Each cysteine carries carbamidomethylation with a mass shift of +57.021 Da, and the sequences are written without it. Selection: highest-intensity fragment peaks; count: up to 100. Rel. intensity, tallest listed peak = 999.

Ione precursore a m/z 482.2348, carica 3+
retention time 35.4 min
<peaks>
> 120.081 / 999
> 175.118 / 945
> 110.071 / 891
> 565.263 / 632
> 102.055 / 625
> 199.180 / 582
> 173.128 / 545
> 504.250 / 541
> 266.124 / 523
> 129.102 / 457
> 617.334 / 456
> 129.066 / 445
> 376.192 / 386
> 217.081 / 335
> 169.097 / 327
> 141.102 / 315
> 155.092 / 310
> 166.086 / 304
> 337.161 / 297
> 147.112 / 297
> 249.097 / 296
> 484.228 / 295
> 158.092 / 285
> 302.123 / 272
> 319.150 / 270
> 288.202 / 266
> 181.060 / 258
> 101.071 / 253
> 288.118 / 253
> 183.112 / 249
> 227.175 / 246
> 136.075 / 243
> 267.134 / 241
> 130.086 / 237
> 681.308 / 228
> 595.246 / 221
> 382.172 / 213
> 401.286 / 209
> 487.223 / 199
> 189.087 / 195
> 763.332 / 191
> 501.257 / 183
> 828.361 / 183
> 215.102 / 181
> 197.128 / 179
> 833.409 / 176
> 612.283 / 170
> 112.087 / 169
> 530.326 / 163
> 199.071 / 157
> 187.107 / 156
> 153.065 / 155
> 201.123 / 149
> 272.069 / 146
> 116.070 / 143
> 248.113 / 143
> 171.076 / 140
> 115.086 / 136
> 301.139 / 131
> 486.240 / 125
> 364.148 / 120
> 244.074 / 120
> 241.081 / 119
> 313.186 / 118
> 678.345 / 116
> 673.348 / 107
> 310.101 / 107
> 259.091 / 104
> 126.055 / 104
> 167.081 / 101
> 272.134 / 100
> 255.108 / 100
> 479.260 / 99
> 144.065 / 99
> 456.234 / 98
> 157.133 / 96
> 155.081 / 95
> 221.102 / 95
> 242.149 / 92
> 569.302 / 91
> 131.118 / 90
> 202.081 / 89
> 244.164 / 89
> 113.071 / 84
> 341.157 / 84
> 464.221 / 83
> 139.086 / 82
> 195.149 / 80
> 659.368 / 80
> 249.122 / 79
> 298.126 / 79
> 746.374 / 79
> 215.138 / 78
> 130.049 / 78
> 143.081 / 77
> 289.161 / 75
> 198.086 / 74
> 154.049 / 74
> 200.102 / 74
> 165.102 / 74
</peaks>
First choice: HQAFQSELQSNR
Match probability: 99%
Monoisotopic mass: 1443.6855 Da; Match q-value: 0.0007; Measured neutral mass: 1443.683 Da; Order not fixed by the main ion series: H1-Q2
Ion assignments:
175.118 → y1
289.161 → y2
376.192 → y3
504.250 → y4
617.334 → y5
746.374 → y6
833.409 → y7
266.124 → b2
337.161 → b3
484.228 → b4
612.283 → b5
828.361 → b7
158.092 → y1-NH3
272.134 → y2-NH3
486.240 → y4-H2O
487.223 → y4-NH3
248.113 → b2-H2O
249.097 → b2-NH3
319.150 → b3-H2O
681.308 → b6-H2O
341.157 → b6-H2O^2+
456.234 → a4
101.071 → imm Q
102.055 → imm E
110.071 → imm H
112.087 → imm R-NH3
120.081 → imm F

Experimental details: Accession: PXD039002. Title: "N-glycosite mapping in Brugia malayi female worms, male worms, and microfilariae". This one is from Brugia malayi. Worm lysis in SDS/DTT, FASP trypsin digestion, optional Fbs1-GYR N-glycopeptide enrichment, PNGase F deglycosylation in 18O water; nanoLC C18 (Aurora 25 cm) 180 min gradient, Q Exactive, top-10 stepped-energy HCD, technical triplicates. Sample conditions: material: microfilariae; time: microfilariae; treatment: PNGase F deglycosylation in 18O water; extract: total tryptic peptides (no enrichment). The proteins were cleaved with trypsin. The spectra come from Q Exactive, and fragmentation was by HCD.